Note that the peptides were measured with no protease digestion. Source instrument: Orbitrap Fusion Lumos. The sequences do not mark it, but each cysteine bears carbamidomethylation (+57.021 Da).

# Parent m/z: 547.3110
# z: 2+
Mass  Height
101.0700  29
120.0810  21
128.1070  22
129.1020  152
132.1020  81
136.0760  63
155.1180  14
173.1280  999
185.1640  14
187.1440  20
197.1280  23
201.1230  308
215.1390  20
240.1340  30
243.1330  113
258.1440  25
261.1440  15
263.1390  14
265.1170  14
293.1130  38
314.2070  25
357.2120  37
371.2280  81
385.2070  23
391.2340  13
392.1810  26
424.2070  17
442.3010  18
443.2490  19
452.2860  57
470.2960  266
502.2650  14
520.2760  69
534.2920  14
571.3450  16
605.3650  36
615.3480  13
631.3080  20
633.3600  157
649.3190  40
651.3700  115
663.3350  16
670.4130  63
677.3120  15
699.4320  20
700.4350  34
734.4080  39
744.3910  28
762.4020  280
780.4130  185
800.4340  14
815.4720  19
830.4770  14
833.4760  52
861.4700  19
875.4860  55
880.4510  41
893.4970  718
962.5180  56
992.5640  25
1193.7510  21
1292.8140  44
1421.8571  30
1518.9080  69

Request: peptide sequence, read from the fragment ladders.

Charge 2+ and m/z 547.3110 put the neutral mass of the precursor at 1092.607 Da.

y ions read from the C-terminal end; the starting point is water plus a proton (19.018):
y1 132.1020: +113.0842 = L/I
y2 261.1440: +129.0420 = E
y3 424.2070: +163.0630 = Y
y5 651.3700: +227.1630 = maybe K + V; order not shown
y6 780.4130: +129.0430 = E
y7 893.4970: +113.0840 = L/I
y8 992.5640: +99.0670 = V
From: last y ion; to: whole peptide (MH+); difference: 101.05 = T

b ladder, starting at 1.007 for a proton, read from the N-terminus:
b2 201.1230: +200.1157 = maybe L/I + S, or T + V; order not shown
b3 314.2070: +113.0840 = L/I
b4 443.2490: +129.0420 = E
b5 571.3450: +128.0960 = K
b6 670.4130: +99.0680 = V
b7 833.4760: +163.0630 = Y
b8 962.5180: +129.0420 = E
Between the last b ion and the whole peptide (MH+ - H2O): 113.09 = L/I

Record: peptide TVLEKVYEL, matched; mass 1092.607 Da, calculated. The mass differences alone cannot distinguish L from I.

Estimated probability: 0.99
Peak identities: 132.10 [y1], 136.08 [imm. Y], 173.13 [a2], 201.12 [b2], 240.13 [int EK-H2O], 243.13 [y2-H2O], 258.14 [int EK], 261.14 [y2], 263.14 [int VY], 265.12 [int YE-CO], 293.11 [int YE], 314.21 [b3], 357.21 [int EKV], 371.23 [int LEK], 391.23 [int KVY], 392.18 [int VYE], 424.21 [y3], 443.25 [b4], 470.30 [int VLEK], 520.28 [int EKVY], 571.35 [b5], 633.36 [y5-H2O], 651.37 [y5], 670.41 [b6], 762.40 [y6-H2O], 780.41 [y6], 815.47 [b7-H2O], 833.48 [b7], 875.49 [y7-H2O], 893.50 [y7], 962.52 [b8], 992.56 [y8]